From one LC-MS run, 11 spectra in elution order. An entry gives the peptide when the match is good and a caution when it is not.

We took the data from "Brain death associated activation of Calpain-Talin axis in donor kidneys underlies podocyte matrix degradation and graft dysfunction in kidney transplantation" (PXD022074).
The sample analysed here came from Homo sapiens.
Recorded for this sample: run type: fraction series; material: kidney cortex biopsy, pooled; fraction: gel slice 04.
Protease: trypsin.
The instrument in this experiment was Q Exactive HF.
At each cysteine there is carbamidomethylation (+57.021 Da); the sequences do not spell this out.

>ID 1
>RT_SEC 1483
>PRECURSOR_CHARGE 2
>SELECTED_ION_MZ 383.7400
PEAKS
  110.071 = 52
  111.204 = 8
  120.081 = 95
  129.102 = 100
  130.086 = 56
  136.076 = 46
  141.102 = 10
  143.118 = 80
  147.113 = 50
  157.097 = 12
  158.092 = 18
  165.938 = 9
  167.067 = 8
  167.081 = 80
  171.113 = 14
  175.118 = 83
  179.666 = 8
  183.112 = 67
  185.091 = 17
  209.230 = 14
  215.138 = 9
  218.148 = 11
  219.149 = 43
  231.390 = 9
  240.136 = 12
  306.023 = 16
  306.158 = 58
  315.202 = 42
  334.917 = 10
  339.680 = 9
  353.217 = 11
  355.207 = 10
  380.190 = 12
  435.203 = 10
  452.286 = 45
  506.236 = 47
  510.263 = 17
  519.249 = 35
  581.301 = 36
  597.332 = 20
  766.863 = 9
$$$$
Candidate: no reliable match
Measured neutral mass: 765.465 Da

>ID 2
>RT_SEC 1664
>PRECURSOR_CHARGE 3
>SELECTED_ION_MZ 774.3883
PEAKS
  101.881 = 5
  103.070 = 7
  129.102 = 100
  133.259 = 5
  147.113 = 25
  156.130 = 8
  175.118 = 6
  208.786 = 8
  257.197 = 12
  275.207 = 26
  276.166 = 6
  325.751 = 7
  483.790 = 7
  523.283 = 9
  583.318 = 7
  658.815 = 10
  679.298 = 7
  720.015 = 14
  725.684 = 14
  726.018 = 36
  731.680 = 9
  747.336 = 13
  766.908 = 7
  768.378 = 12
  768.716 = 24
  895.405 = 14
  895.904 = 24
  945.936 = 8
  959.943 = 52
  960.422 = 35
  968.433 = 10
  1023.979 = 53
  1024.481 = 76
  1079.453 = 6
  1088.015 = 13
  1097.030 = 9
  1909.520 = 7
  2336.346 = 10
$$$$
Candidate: not identified
Measured neutral mass: 2320.143 Da

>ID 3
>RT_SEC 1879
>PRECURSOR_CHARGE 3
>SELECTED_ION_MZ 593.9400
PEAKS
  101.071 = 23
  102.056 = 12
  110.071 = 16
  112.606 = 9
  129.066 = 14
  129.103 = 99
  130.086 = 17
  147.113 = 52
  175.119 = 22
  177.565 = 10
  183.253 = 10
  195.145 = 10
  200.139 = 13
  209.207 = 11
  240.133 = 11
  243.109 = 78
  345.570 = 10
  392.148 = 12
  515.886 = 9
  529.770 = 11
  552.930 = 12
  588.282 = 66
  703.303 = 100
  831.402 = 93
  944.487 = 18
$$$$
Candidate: unassigned
Measured neutral mass: 1778.798 Da

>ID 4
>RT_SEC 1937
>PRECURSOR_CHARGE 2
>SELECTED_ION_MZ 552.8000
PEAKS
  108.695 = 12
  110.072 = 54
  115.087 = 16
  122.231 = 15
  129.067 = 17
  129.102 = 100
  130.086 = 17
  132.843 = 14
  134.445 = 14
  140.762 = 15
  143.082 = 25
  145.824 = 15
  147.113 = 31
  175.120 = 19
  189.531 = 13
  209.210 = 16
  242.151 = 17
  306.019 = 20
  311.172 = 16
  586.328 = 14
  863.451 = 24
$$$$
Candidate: unassigned
Measured neutral mass: 1103.585 Da

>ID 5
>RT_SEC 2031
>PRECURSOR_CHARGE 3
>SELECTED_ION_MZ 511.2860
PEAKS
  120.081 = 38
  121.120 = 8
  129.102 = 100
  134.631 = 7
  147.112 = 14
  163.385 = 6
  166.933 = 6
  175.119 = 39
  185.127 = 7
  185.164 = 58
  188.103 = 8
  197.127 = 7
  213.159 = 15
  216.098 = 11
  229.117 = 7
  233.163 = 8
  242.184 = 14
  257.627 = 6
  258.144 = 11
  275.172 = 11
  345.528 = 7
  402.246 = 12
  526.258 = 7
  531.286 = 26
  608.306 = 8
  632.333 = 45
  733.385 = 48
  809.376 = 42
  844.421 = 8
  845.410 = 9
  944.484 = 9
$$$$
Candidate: LKNTLTQTTENLR, probability 0.98
PTMs: none | Error: -0.3 ppm | Measured neutral mass: 1530.836 Da
Assignments: 733.39: y6; 632.33: y5; 175.12: y1; 531.29: y4; 242.18: b2; 402.25: y3; 944.48: y8-H2O; 844.42: y7-NH3

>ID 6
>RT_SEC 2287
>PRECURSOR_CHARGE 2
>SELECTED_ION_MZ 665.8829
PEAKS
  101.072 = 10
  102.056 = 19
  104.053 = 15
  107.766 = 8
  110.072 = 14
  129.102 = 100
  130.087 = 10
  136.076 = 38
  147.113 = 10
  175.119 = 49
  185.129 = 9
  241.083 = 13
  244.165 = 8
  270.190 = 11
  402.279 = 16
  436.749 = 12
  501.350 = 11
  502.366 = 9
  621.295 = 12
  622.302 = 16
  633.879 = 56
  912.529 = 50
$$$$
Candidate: unassigned
Measured neutral mass: 1329.751 Da

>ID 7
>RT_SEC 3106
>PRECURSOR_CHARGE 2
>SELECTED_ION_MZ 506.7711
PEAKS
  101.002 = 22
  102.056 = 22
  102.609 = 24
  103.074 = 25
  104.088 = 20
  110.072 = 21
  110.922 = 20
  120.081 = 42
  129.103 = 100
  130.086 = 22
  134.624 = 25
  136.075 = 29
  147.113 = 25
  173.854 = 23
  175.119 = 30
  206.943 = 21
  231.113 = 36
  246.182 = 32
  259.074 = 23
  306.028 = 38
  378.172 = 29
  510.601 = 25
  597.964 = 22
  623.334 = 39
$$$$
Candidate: not identified
Measured neutral mass: 1011.528 Da

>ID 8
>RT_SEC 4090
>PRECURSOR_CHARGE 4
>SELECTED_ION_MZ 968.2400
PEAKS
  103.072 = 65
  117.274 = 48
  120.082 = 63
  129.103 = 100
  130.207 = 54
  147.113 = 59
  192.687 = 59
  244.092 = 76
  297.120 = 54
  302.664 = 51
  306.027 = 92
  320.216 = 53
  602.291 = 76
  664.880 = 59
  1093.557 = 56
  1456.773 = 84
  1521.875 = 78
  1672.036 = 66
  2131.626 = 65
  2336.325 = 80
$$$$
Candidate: none found
Measured neutral mass: 3868.931 Da

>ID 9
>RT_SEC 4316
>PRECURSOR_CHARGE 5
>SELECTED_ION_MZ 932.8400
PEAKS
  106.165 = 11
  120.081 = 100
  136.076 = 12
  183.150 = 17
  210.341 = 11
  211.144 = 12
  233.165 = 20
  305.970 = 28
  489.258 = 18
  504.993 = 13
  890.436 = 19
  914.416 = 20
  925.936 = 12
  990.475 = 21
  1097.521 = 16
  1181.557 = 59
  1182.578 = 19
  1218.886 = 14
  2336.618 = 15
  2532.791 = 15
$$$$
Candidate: not identified
Measured neutral mass: 4659.164 Da

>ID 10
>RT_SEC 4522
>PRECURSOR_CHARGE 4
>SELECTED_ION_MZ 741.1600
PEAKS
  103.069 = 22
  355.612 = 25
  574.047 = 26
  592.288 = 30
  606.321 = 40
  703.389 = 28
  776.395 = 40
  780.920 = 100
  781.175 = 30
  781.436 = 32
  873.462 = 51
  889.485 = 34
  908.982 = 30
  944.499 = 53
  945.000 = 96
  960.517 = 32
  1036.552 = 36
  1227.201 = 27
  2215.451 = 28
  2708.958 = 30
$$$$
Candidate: not identified
Measured neutral mass: 2960.611 Da

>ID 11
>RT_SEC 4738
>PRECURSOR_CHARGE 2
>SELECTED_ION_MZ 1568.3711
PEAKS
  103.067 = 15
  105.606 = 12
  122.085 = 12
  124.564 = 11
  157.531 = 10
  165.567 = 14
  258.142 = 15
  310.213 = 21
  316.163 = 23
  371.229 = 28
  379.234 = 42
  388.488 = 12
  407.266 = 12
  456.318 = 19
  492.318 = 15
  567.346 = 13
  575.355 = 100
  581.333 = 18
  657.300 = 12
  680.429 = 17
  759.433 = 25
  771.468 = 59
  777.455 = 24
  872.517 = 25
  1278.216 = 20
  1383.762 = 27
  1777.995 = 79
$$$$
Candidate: no confident match
Measured neutral mass: 3134.728 Da